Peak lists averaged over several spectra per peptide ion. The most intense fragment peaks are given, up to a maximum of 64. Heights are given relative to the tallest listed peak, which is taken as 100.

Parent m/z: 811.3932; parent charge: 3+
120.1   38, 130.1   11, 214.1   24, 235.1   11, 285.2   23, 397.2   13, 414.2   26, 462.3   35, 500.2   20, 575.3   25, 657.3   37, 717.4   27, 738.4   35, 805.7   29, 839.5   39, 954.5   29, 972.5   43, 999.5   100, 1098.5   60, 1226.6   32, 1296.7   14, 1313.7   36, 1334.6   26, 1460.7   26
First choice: VNAEGSVDTVFSQVC[Carbamidomethyl]TYLDSLK
Certainty: high, 99%
Mods: carbamidomethylation on C15
Calculated mass: 2431.1577 Da
Matched intensity: 99%
Order not fixed by the main ion series: V1-N2, G5-V10, D19-K22
Peak labels: 120.1: imm F; 130.1: y1-NH3; 214.1: b2; 285.2: b3; 397.2: b4-NH3; 414.2: b4; 462.3: y4; 500.2: y8²⁺; 575.3: y5; 657.3: b7 or y11²⁺; 717.4: b14²⁺; 738.4: y6; 805.7: prec-H2O³⁺; 839.5: y7; 954.5: b10-H2O; 972.5: b10; 999.5: y8; 1098.5: y9; 1226.6: y10; 1296.7: y11-NH3; 1313.7: y11; 1334.6: b13; 1460.7: y12

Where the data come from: Material from Rattus norvegicus was analysed. Acquired with CID fragmentation. Fragments were measured at unit resolution, so match them within 0.5 m/z.